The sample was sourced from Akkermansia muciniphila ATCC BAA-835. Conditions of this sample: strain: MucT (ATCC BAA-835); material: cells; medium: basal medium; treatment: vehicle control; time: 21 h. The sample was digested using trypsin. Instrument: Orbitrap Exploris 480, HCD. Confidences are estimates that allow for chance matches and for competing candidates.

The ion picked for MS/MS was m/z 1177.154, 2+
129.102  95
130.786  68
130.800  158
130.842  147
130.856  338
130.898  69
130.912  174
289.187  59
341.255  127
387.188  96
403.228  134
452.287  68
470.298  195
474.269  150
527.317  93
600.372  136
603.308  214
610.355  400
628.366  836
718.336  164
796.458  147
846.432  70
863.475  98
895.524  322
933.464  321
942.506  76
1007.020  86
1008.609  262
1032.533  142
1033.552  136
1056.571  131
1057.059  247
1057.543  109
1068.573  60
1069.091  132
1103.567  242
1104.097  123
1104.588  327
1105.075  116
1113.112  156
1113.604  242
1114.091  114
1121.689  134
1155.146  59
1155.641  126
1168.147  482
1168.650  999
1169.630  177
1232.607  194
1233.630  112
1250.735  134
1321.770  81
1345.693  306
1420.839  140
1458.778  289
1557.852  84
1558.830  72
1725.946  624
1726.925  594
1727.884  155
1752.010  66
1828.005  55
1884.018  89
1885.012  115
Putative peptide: KLVEGTPAVILEAVSKDEANAAK, 99%
Mods: none | Chemical formula: C103H177N27O35 | Bond coverage: 21 of 22 | Organism: Akkermansia muciniphila | Residues the ladder does not order: P7-A8
Annotation:
129.102 y1-H2O
289.187 y3
341.255 b3
387.188 int. VEGT
403.228 y4
452.287 b4-H2O
470.298 b4
474.269 y5
527.317 b5
600.372 a6
603.308 y6
610.355 b6-H2O
628.366 b6
718.336 y7
796.458 b8
846.432 y8
863.475 y17 2+
895.524 b9
933.464 y9
942.506 y19 2+
1007.020 y20 2+
1008.609 b10
1032.533 y10
1056.571 y21 2+
1068.573 b21 2+
1103.567 y11
1104.097 b22 2+
1104.588 y22-NH3 2+
1113.112 y22 2+
1121.689 b11
1168.147 precursor-H2O 2+
1168.650 precursor-NH3 2+
1232.607 y12
1250.735 b12
1321.770 b13
1345.693 y13
1420.839 b14
1458.778 y14
1557.852 y15
1725.946 y17
1884.018 y19
1885.012 y19 isotope